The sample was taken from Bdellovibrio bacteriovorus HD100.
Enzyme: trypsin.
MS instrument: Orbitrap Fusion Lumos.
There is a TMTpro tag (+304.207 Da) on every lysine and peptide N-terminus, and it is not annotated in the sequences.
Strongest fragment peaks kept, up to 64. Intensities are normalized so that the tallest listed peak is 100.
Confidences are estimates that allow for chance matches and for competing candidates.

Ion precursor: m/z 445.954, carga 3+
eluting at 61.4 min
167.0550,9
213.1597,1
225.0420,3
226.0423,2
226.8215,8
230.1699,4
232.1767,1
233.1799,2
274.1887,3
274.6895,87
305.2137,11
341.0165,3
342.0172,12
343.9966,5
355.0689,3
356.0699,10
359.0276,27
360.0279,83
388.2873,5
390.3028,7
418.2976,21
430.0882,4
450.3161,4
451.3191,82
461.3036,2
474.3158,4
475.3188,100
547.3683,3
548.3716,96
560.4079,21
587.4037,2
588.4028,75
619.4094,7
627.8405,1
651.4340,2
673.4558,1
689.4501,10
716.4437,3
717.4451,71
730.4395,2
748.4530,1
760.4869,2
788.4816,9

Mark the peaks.
y_2²⁺ (274.6895) | tag ion (305.2137) | a_1 (390.3028) | b_1 (418.2976) | y_1 (451.3191) | b_2 (475.3188) | y_2 (548.3716) | a_3 (560.4079) | b_3 (588.4028) | y_3 (619.4094) | a_4 (689.4501) | b_4 (717.4451) | y_4-H2O (730.4395) | y_4 (748.4530) | a_5 (760.4869) | b_5 (788.4816)

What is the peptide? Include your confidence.
#1 LGIEAPK (confidence 0.99)

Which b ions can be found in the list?
b1, b2, b3, b4 and b5.

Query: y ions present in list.
y1, y2, y3 and y4.

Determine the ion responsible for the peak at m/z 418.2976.
m/z 418.2976 is labelled b_1, which refers to the first residue (L), charge 1+.